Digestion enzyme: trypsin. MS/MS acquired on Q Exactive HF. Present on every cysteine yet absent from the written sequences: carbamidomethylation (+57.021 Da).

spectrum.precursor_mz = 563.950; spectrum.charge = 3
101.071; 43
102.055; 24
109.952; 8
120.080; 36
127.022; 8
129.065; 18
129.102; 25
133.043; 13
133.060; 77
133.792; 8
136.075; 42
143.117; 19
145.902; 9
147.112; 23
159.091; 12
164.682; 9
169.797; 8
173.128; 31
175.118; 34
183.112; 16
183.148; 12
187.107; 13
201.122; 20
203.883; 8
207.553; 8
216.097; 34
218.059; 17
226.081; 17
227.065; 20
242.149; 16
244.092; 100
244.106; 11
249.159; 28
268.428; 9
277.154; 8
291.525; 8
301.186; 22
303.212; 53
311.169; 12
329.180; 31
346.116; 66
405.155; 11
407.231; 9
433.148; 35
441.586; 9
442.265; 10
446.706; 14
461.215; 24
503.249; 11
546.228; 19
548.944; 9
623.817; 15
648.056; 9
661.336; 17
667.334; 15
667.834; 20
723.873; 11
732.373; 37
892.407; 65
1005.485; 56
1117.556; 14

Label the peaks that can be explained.
175.118  y1+
303.212  y2+
661.336  y5+
732.373  y6+
892.407  y7+
446.706  y7++
1005.485  y8+
503.249  y8++
623.817  y11++
667.334  y12++
723.873  y13++
244.092  b2+
226.081  b2-H2O+
227.065  b2-NH3+
216.097  a2+
329.180  a3+
242.149  internal AGI
101.071  immonium Q
133.043  immonium C(cam)
159.091  immonium W
667.834  y12++ isotope

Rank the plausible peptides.
DQLSAGIICAGWDKR (99%)